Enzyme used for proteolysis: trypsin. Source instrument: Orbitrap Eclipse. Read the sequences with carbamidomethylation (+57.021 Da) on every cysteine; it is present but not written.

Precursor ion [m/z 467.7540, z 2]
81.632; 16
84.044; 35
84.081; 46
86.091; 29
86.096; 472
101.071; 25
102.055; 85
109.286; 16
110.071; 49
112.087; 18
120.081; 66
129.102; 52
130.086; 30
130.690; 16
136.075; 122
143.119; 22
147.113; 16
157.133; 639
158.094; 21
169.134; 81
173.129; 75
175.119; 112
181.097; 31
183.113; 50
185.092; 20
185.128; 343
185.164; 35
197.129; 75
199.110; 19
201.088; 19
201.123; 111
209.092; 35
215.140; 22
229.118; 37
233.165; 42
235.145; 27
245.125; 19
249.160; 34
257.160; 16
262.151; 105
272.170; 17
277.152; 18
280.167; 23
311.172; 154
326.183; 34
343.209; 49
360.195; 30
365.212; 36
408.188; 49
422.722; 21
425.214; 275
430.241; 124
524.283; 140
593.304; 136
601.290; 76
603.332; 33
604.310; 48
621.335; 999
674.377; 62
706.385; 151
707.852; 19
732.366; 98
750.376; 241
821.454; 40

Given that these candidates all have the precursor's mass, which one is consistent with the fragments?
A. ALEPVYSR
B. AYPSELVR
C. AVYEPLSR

A

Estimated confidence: near certain
Annotated peaks: 621.335 is y(5) | 157.133 is a(2) | 86.096 is Imm-L/I | 185.128 is b(2) | 425.214 is y(3) | 750.376 is y(6) | 311.172 is y(5)(2+) | 524.283 is y(4) | 136.075 is Imm-Y | 175.119 is y(1) | 262.151 is y(2) | 732.366 is y(6)-18 | 102.055 is Imm-E | 169.134 is PV-28 internal | 197.129 is PV internal | 408.188 is y(3)-17 | 604.310 is y(5)-17 | 84.044 is Imm-E-18 | 158.094 is y(1)-17 | 245.125 is y(2)-17 | 112.087 is Imm-R-17